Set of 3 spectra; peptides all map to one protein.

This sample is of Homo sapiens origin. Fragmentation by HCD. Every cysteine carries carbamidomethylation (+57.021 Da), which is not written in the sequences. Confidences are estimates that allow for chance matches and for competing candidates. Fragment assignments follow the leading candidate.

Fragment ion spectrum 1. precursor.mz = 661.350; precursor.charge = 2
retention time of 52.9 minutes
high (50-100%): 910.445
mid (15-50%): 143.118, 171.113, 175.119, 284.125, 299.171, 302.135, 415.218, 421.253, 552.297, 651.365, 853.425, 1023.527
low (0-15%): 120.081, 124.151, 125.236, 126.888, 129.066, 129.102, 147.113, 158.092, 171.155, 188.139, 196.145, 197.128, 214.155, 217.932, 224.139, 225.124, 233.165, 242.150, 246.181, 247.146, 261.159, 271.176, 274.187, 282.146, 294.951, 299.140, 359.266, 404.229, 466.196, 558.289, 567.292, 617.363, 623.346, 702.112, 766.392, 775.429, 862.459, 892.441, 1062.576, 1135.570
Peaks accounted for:
120.08: imm. F
143.12: a2
158.09: y1-NH3
171.11: b2
175.12: y1
214.16: internal LQ-CO
242.15: internal LQ
247.15: internal FV
271.18: a3
274.19: y2
282.15: b3-NH3
284.13: internal SDV-H2O
299.17: b3
302.14: internal SDV
404.23: y3-NH3
421.25: y3
552.30: y4
567.29: y10-H2O++
651.37: y5
766.39: y6
853.43: y7
892.44: y8-H2O
910.45: y8
1023.53: y9
Best candidate: GLQLGSDVMFVR (confidence 0.99)

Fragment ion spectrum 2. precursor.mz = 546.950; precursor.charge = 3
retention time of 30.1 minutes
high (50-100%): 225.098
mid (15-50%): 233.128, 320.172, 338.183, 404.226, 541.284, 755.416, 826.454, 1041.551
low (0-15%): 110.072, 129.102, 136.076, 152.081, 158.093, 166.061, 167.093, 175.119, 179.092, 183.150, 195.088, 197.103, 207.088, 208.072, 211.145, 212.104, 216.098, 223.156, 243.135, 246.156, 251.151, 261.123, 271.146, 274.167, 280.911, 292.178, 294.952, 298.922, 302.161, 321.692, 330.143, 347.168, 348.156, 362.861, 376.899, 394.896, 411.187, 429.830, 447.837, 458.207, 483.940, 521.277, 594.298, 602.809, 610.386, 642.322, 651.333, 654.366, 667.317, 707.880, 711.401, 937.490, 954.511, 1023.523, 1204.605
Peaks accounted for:
110.07: imm. H
136.08: imm. Y
158.09: y1-NH3
167.09: internal HG-CO
175.12: y1
183.15: internal LP-CO
195.09: internal HG
197.10: a2
207.09: b2-H2O
211.15: internal LP
216.10: internal SQ
223.16: internal HL-CO
225.10: b2
233.13: internal PY-CO
246.16: y2
251.15: internal HL
261.12: internal PY
271.15: y5++
320.17: b3-H2O
330.14: internal PYS-H2O
338.18: b3
348.16: internal PYS
404.23: y4
521.28: y10++
541.28: y5
594.30: y11-NH3++
602.81: y11++
651.33: y12++
654.37: y6
667.32: b6-H2O
707.88: y13++
755.42: y7
826.45: y8
937.49: y9-NH3
954.51: y9
1041.55: y10
1204.61: y11
Best candidate: SHLPYSQATLHGTAR (confidence 0.99)

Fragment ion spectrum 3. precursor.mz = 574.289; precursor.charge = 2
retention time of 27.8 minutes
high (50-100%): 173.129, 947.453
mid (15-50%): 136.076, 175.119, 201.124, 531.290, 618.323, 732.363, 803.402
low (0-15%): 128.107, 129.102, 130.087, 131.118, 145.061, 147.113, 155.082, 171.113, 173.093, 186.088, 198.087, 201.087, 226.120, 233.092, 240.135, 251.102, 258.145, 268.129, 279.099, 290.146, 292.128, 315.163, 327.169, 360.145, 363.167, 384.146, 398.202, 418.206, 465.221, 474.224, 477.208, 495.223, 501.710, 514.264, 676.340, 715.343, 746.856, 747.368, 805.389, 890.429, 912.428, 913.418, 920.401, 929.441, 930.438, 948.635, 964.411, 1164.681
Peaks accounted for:
145.06: internal GS
171.11: internal LG
173.13: a2
175.12: y1
186.09: internal AN
201.12: b2
240.14: b3-H2O
258.15: b3
290.15: y2
327.17: b4-H2O
398.20: b5-H2O
418.21: y3
465.22: y9-H2O++
514.26: y4-NH3
531.29: y4
618.32: y5
715.34: y6-NH3
732.36: y6
803.40: y7
890.43: y8
929.44: y9-H2O
930.44: y9-NH3
947.45: y9
Best candidate: SLGSANSLQDR (confidence 0.99)

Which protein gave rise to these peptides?
pre-mRNA splicing regulator USH1G (USH1G, Q495M9).

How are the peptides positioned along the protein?
SHLPYSQATLHGTAR (197-211), GLQLGSDVMFVR (246-257), SLGSANSLQDR (356-366).

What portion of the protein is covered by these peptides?
In residues: 38 of 461, or 8%.